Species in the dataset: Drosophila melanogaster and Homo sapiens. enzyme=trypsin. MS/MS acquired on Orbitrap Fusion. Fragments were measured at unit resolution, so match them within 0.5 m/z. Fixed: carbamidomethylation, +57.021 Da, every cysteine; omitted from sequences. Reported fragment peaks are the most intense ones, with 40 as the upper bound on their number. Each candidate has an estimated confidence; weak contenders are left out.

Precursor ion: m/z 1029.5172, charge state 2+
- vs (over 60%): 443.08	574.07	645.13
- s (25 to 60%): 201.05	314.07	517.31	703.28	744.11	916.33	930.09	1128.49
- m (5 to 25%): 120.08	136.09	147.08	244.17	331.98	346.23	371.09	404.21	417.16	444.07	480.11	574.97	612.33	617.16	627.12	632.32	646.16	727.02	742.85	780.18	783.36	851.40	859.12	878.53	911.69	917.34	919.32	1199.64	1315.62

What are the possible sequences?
{"[Gln->pyro-Glu]-QMAEMAVDAVLNVADIEKK": 0.99}

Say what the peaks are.
443.08 [b4], 645.13 [b6], 574.07 [b5], 916.33 [y8], 744.11 [b7], 1128.49 [y10], 314.07 [b3], 930.09 [b9], 703.28 [y6], 517.31 [y4], 742.85 [y14++], 404.21 [y3], 646.16 [b6 iso1], 1199.64 [y11], 147.08 [y1], 444.07 [b4 iso1], 574.97 [b5 iso1], 627.12 [b6-H2O], 727.02 [b7-NH3], 632.32 [y5], 917.34 [y8 iso1], 617.16 [a6], 859.12 [b8]

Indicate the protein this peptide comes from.
T-complex protein 1 subunit epsilon (CCT5, Q7KKI0, Drosophila melanogaster), residues 185 to 203; it is shared, with other genes numbering 1.

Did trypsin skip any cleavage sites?
The enzyme failed to cut after K18, giving a count of 1.

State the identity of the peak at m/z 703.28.
The peak at m/z 703.28 is the ion y6, which here means the last 6 residues (ADIEKK), charge 1+.

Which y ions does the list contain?
y1, y3, y4, y5, y6, y8, y10, y11 and y14.